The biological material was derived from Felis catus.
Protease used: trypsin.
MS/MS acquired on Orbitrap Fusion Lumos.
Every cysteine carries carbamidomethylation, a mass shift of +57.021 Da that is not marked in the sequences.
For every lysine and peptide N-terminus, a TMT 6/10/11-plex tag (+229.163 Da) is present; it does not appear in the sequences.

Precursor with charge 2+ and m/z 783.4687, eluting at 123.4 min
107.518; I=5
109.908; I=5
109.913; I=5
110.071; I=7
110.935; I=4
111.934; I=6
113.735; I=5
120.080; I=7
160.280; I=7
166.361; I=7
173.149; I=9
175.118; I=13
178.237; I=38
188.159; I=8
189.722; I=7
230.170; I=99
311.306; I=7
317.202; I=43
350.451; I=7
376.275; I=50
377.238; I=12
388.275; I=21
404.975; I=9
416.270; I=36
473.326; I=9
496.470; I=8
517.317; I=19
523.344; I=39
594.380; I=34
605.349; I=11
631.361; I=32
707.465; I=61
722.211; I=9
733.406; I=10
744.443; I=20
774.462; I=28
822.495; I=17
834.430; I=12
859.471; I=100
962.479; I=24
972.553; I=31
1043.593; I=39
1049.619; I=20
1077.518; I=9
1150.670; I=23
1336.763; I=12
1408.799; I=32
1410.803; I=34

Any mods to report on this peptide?
No, there is none to report.

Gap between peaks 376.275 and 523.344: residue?
Gap: 147.069 | Match: phenylalanine (F) | Residue mass: 147.068

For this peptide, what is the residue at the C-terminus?
The residue is lysine (K).

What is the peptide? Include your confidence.
SVTNLDLAFK [99%]

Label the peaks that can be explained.
y1 at 376.28 | y2 at 523.34 | y3 at 594.38 | y4 at 707.47 | y5 at 822.50 | y7 at 1049.62 | y8 at 1150.67 | b1 at 317.20 | b2 at 416.27 | b3 at 517.32 | b4 at 631.36 | b5 at 744.44 | b6 at 859.47 | b7 at 972.55 | b8 at 1043.59 | a2 at 388.28 | parent-H2O++ at 774.46 | immonium F at 120.08 | whole tag at 230.17
Probable co-eluting peptide: FIDQPVCFVGR (2+), giving y1 at 175.12 | b3 at 605.35 | b4 at 733.41 | y7 at 834.43 | y9 at 1077.52